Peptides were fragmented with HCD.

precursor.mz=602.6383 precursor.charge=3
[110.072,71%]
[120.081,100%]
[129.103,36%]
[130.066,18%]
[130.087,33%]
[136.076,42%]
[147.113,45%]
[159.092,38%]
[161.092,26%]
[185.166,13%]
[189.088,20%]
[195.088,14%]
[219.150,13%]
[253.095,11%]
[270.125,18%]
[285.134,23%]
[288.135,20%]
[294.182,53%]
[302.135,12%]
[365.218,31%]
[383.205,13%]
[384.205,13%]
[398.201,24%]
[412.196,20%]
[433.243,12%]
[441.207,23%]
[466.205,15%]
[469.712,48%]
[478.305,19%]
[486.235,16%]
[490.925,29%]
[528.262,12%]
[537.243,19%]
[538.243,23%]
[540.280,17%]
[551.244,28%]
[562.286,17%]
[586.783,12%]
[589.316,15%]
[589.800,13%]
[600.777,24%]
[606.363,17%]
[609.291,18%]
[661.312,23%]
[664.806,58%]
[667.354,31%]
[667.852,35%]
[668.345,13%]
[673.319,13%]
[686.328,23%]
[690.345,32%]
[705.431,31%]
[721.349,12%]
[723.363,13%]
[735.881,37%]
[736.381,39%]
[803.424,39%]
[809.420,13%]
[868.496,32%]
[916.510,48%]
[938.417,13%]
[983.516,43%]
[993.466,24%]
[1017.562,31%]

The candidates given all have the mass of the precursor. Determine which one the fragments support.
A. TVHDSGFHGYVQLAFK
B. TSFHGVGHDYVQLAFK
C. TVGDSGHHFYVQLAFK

B, namely TSFHGVGHDYVQLAFK. b and y ions that find a matching peak: 14 for A, 20 for B and 13 for C.

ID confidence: high
Labelled peaks:
imm. H: 110.072
imm. F: 120.081
y1-H2O: 129.103
y1-NH3: 130.087
imm. Y: 136.076
y1: 147.113
a2: 161.092
b2: 189.088
internal HG: 195.088
internal HD: 253.095
internal FH: 285.134
y2: 294.182
y3: 365.218
b8++: 412.196
b9++: 469.712
y4: 478.305
y13+++: 490.925
b10++: 551.244
b11++: 600.777
y5: 606.363
b12++: 664.806
y12++: 667.354
y12++ isotope: 667.852
b7: 686.328
y6: 705.431
b13++: 721.349
y13++: 735.881
y13++ isotope: 736.381
y14++: 809.420
y7: 868.496
b9: 938.417
y8: 983.516